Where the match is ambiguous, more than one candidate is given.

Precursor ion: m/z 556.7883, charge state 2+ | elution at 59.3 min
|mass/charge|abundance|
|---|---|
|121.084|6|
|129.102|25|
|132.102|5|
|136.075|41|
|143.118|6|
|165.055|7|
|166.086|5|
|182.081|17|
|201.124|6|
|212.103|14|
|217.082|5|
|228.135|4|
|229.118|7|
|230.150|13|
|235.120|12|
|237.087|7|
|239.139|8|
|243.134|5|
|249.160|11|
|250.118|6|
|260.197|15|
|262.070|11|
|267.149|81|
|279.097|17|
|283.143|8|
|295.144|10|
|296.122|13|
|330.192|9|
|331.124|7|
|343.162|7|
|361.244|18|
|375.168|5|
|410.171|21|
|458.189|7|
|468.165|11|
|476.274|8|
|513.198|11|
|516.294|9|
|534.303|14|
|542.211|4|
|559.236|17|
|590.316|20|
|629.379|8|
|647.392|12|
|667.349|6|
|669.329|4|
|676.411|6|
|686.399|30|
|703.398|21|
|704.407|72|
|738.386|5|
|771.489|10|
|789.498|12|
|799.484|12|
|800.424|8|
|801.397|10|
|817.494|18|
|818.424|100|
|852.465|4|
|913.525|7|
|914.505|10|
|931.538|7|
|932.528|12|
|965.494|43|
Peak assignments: {"132.102": "y1", "260.197": "y2", "361.244": "y3", "476.274": "y4", "590.316": "y5", "703.398": "y6", "818.424": "y7", "965.494": "y8", "295.144": "b2", "410.171": "b3", "801.397": "y7-NH3", "267.149": "a2", "331.124": "int NDT", "343.162": "int DLN", "458.189": "int DLND"}
Sequence: FFDLNDTKL
Chance of being right: 99%
Mods: none | Elemental formula: C52H77N11O16 | Precursor error: +6.4 ppm | Bond coverage: 8 of 8 | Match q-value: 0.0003 | Protein: Katanin-interacting protein (KATNIP, O60303) | Location: 500-508 | Neutral mass: 1111.562 Da | Residues the ladder does not order: none
Probably co-isolated: HPLSVLGINY [z=2] - y1 182.081, b2 235.120, y2 296.122, b5 534.303, b6 647.392, b7 704.407, b8 817.494, b9 931.538

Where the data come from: The sample is from Homo sapiens. Cryomilled cell lysis, HLA-I immunoaffinity purification with W6/32, acid elution, RP-HPLC fractionation pooled into 9 pools, iRT peptides spiked; DDA LC-MS/MS on Q Exactive Plus. The sample: strain: C1R.B*35:01; material: B-lymphoblastoid cells; genotype: transfected with HLA-B*35:01; treatment: uninfected; extract: HLA class I peptides immunopurified with W6/32 antibody; fraction: pool 8. A protease was not used on the sample before the peptides were measured.